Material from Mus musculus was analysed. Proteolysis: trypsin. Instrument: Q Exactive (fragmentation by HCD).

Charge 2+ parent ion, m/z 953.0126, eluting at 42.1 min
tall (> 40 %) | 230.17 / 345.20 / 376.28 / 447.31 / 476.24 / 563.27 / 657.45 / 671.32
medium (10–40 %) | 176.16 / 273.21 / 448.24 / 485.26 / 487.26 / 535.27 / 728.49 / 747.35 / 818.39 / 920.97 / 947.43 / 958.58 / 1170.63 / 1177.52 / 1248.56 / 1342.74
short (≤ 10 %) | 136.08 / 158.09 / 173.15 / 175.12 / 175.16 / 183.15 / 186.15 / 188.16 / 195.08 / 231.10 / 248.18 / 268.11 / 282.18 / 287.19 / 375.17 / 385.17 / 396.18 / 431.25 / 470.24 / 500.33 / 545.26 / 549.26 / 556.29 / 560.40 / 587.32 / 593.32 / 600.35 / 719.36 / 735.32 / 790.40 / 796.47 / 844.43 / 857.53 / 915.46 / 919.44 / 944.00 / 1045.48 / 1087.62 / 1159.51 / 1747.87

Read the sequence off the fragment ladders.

Precursor m/z 953.0126, charge 2+, neutral mass 1904.011 Da.

y-ion series, C-terminus onward, starting at 19.018 (water plus a proton):
y1 376.28: +357.26 = K(+229.16)
y2 447.31: +71.03 = A
y3 560.40: +113.09 = L/I
y4 657.45: +97.05 = P
y5 728.49: +71.04 = A
y6 857.53: +129.04 = E
y7 958.58: +101.05 = T
y8 1087.62: +129.04 = E
y(n) 1342.74: +255.12 = residues left unassigned
From the final y ion to the whole peptide (MH+): 562.28 = tentatively M(+15.99) + W, after taking off the terminal +229.16, order unknown

In the b series, reading runs from the N-terminus and begins at a proton (1.007):
b1 345.20: +344.19 = D with the terminal +229.16
b2 476.24: +131.04 = M
b3 563.27: +87.03 = S
b5 747.35: +184.08 = tentatively P + S, order unknown
b6 818.39: +71.04 = A
b7 947.43: +129.04 = E
b9 1177.52: +230.09 = tentatively E + T, or M + V, order unknown
b10 1248.56: +71.04 = A

Together the steps give (+229.16)-DMS[184.08]AETEAPLAK(+229.16), with each open stretch written as its mass. Any L could be I.

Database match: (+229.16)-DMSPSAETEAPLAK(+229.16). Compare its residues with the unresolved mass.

184.08 = PS (calculated 184.085)
The peptide's calculated mass is 1903.997 Da.

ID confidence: fairly high, 90%
Ion assignments: 230.17 = cleaved tag | 231.10 = internal ET | 282.18 = internal APL | 345.20 = b1 | 376.28 = y1 | 385.17 = internal PSAE | 447.31 = y2 | 448.24 = a2 | 476.24 = b2 | 535.27 = a3 | 545.26 = b3-H2O | 560.40 = y3 | 563.27 = b3 | 657.45 = y4 | 719.36 = a5 | 728.49 = y5 | 747.35 = b5 | 790.40 = a6 | 818.39 = b6 | 857.53 = y6 | 919.44 = a7 | 944.00 = p-H2O++ | 947.43 = b7 | 958.58 = y7 | 1087.62 = y8 | 1159.51 = b9-H2O | 1177.52 = b9 | 1248.56 = b10 | 1342.74 = y11